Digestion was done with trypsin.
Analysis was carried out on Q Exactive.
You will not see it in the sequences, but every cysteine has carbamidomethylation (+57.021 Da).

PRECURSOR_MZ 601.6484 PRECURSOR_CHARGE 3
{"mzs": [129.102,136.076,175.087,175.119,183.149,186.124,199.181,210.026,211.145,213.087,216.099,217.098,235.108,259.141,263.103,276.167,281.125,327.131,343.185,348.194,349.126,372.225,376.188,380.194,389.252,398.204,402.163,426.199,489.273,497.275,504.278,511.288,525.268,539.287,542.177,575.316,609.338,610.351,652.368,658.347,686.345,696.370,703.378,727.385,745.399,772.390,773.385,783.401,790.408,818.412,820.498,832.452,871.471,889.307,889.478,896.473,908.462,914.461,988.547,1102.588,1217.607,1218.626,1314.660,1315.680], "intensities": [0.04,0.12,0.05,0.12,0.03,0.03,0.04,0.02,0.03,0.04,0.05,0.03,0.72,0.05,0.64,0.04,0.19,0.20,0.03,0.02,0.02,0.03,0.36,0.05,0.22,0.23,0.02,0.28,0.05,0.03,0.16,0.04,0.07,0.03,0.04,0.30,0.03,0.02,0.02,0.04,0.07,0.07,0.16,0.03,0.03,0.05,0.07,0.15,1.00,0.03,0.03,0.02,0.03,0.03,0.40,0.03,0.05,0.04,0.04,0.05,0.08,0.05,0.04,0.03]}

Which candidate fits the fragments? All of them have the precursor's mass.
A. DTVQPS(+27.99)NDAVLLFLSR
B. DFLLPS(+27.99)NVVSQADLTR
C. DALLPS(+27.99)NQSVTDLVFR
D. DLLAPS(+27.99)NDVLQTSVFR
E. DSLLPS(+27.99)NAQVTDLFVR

B, peptide DFLLPS(+27.99)NVVSQADLTR. Count the b and y ions that match: 1 for A, 16 for B, 1 for C, 2 for D and 2 for E.

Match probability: 90%
Interpreted peaks:
ion	m/z
y1	175.12
internal LP-CO	183.15
y3-H2O 2+	186.12
internal LP	211.15
internal PS(+27.99)	213.09
internal SQ	216.10
a2	235.11
y2-NH3	259.14
b2	263.10
y2	276.17
internal PS(+27.99)N	327.13
y6-H2O 2+	343.19
a3	348.19
y3-NH3	372.23
b3	376.19
y3	389.25
internal SQAD	402.16
internal PS(+27.99)NV	426.20
b4	489.27
y4	504.28
internal PS(+27.99)NVV	525.27
y5	575.32
y6-NH3	686.35
y6	703.38
y7-H2O	772.39
y7-NH3	773.39
y7	790.41
y8-H2O	871.47
y8	889.48
b8	914.46
y9	988.55
y10	1102.59
y11	1217.61
y12	1314.66